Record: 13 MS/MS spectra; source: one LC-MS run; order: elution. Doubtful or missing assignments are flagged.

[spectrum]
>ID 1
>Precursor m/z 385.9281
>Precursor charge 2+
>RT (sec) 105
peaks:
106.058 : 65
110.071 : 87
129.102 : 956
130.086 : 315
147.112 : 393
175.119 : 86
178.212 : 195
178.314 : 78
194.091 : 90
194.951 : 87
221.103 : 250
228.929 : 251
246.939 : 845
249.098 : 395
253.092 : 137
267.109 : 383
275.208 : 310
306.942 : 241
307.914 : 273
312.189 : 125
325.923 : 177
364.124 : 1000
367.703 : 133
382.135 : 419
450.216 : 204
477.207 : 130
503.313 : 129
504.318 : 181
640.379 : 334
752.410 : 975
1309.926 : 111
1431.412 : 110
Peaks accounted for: no ion series assigned
Candidate: no reliable match

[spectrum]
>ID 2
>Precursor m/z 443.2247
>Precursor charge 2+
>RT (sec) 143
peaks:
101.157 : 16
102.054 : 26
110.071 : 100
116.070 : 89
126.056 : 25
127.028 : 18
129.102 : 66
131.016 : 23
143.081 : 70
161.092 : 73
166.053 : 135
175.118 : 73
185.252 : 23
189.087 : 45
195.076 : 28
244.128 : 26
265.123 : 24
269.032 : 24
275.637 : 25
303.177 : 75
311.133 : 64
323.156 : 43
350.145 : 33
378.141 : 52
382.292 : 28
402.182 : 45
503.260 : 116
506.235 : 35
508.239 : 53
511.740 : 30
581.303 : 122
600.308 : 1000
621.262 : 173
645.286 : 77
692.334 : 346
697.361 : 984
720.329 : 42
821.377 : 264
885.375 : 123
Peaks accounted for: no ion series assigned
Candidate: unknown

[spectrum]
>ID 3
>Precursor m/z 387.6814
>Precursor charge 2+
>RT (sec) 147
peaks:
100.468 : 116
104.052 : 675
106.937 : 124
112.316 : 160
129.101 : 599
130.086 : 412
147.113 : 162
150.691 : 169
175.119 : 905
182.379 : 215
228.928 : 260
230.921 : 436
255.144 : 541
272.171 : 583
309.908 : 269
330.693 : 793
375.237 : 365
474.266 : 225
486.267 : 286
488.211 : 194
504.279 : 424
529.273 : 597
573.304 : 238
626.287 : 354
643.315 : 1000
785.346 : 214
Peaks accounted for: no ion series assigned
Candidate: unassigned

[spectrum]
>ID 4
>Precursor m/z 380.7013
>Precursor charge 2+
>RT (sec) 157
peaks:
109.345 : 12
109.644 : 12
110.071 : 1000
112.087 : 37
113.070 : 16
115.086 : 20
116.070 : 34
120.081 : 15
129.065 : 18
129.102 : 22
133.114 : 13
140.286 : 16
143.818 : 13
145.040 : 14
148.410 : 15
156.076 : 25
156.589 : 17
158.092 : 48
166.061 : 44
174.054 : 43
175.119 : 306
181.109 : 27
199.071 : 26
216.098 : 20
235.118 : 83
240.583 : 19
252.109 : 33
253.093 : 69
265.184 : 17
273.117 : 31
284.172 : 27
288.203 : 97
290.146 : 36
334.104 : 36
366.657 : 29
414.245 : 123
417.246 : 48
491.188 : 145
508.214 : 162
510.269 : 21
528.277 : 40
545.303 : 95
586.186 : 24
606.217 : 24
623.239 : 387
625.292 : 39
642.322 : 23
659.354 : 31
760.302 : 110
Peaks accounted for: no ion series assigned
Candidate: unassigned

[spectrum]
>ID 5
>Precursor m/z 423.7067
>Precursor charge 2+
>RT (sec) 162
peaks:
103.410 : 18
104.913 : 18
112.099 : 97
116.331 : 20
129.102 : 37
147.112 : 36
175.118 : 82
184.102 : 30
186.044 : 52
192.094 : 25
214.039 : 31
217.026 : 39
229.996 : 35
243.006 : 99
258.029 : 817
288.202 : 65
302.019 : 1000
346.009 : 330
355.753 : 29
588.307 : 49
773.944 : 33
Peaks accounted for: no ion series assigned
Candidate: no confident match

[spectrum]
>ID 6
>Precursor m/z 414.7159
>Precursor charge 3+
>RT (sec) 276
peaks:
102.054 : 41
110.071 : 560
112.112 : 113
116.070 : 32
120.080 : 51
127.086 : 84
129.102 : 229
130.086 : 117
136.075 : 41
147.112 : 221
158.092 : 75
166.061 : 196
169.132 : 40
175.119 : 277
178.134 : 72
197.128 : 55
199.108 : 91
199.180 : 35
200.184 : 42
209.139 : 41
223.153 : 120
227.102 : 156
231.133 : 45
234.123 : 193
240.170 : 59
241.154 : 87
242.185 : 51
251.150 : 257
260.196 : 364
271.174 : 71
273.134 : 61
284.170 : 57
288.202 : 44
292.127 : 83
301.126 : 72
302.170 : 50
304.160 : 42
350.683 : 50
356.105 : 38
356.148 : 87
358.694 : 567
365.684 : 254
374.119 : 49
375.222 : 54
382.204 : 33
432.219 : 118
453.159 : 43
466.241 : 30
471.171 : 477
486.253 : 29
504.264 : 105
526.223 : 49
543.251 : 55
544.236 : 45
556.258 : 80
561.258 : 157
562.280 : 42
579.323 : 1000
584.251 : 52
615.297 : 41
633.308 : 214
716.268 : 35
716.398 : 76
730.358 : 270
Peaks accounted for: no ion series assigned
Candidate: no confident match

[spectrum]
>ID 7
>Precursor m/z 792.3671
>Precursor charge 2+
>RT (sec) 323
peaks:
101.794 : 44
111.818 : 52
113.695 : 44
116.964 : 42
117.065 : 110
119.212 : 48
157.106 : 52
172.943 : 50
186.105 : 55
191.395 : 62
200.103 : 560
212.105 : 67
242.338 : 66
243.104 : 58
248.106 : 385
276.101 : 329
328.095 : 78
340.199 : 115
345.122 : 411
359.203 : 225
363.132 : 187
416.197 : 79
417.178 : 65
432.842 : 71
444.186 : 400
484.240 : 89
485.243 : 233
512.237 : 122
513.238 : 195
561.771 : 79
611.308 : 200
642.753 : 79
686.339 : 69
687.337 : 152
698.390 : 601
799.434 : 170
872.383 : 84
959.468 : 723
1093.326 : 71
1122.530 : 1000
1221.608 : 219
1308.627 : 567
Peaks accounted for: no ion series assigned
Candidate: no peptide assigned

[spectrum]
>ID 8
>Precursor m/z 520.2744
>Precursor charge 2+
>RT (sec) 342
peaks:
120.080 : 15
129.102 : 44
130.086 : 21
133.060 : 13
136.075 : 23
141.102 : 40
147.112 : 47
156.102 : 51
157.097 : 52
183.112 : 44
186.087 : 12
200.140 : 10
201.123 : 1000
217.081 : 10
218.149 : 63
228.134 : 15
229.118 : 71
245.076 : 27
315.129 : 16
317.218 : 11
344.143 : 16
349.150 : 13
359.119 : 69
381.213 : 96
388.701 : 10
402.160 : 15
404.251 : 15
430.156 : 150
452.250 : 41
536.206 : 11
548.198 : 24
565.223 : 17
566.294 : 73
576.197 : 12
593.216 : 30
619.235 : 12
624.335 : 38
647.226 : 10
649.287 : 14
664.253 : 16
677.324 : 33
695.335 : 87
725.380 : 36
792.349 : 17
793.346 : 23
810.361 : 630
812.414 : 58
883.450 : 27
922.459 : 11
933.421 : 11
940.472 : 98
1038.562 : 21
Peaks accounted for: no ion series assigned
Candidate: no peptide assigned

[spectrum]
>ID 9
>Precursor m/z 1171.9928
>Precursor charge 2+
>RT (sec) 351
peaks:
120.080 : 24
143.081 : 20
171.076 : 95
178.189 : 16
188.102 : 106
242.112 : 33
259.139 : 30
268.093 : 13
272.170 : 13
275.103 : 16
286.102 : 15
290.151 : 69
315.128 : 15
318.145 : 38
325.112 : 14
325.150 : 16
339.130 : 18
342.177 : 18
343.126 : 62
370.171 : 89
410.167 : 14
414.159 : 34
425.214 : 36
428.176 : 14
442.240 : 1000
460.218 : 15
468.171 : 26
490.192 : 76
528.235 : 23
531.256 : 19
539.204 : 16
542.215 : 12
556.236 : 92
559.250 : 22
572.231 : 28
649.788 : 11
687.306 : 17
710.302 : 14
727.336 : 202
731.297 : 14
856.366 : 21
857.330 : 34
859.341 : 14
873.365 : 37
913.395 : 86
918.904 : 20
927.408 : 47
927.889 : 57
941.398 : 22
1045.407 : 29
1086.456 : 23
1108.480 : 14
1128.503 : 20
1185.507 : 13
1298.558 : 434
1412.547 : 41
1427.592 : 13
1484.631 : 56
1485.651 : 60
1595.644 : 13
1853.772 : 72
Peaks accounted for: no ion series assigned
Candidate: none found

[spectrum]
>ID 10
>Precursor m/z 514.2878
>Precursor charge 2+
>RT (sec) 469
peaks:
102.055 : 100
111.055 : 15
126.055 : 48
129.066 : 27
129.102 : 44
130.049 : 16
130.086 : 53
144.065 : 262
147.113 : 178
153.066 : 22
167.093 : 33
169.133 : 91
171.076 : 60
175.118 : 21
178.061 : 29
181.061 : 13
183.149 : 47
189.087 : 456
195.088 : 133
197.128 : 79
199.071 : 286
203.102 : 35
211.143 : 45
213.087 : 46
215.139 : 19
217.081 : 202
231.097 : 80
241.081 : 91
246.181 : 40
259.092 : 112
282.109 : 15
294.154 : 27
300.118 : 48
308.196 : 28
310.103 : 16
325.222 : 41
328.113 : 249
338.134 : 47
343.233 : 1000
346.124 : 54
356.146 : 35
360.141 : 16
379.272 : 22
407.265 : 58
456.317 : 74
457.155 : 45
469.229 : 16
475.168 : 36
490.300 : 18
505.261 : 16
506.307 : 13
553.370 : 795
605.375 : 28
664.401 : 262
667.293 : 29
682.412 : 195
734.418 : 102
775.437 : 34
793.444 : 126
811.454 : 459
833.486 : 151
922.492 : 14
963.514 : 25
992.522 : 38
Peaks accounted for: no ion series assigned
Candidate: none found

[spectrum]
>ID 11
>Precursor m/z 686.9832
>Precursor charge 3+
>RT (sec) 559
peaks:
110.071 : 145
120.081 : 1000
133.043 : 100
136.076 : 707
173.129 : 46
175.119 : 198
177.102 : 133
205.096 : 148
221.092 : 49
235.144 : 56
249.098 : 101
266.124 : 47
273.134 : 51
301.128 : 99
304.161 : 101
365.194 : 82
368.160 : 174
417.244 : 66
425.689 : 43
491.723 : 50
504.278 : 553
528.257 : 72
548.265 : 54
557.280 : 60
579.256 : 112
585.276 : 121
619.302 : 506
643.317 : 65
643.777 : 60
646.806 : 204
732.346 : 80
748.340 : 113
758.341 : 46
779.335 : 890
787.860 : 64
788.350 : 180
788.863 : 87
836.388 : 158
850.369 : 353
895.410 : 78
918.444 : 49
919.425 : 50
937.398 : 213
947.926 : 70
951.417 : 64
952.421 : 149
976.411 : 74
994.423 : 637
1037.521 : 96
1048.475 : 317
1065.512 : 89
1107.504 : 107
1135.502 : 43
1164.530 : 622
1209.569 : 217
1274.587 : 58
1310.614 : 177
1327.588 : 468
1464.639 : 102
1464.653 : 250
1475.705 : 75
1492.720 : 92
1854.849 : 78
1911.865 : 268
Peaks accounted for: no ion series assigned
Candidate: no reliable match

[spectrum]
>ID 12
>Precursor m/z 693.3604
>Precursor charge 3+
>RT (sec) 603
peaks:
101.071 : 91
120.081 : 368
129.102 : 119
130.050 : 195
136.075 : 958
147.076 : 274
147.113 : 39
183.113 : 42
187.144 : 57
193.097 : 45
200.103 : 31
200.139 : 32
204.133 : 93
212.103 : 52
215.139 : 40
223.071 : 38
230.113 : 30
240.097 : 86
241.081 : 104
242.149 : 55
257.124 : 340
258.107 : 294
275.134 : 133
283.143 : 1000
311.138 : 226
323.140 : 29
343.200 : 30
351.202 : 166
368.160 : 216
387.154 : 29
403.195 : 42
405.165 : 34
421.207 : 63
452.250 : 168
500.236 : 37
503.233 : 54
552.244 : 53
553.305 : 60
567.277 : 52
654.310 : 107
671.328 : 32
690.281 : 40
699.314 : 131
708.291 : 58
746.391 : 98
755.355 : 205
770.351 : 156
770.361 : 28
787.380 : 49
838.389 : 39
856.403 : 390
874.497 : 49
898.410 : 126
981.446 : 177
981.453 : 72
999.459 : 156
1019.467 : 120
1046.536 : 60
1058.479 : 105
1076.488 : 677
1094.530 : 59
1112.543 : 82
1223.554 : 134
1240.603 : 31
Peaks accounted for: no ion series assigned
Candidate: no peptide assigned

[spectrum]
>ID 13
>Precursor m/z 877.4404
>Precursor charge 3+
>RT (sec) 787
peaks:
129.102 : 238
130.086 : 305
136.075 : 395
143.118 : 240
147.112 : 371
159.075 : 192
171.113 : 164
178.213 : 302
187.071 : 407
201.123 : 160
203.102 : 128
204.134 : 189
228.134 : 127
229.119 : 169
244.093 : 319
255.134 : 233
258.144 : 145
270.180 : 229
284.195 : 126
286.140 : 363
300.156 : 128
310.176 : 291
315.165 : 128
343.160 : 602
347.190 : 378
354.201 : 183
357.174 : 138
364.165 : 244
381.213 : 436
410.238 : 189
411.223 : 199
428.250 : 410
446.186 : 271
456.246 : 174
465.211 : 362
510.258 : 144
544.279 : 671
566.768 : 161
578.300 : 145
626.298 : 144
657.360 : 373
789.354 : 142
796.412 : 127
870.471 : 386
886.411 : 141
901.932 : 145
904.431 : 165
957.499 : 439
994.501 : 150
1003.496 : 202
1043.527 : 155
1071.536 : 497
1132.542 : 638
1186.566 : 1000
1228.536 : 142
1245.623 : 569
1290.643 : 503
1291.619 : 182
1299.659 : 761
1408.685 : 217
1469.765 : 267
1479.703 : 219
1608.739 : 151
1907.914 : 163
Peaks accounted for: 1290.643 y12, 147.112 y1, 465.211 y4, 130.086 y1-NH3, 446.186 b4, 364.165 y3, 129.102 y1-H2O, 204.134 y2, 1043.527 y19²⁺, 901.932 y16²⁺, 578.300 y5, 203.102 b2
Candidate: TTNEVVLAVEFHPTDANTIITC[Carbamidomethyl]GK
P(correct): 0.90
Could also be: -
Modifications: carbamidomethylation on C22; Mass error: -2.4 ppm; Explained intensity: 17%; Order taken from the database: N3-E4, V6-A8, V9-H12, P13-I19
Apparently also in the isolation window: GEVGLLDNSGGVIYAYK (2+), giving 187.071 b2, 286.140 b3, 310.176 y2, 343.160 b4, 381.213 y3, 456.246 b5, 544.279 y4, 657.360 y5, 870.471 y8, 957.499 y9, 1186.566 y11, 1299.659 y12, 1469.765 y14

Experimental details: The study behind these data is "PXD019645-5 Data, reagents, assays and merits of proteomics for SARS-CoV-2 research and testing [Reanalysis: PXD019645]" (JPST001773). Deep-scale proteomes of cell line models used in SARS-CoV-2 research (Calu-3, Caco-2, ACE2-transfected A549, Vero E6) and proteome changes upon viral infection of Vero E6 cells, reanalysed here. Peptides were generated by digestion with trypsin. Recorded on Orbitrap Fusion Lumos.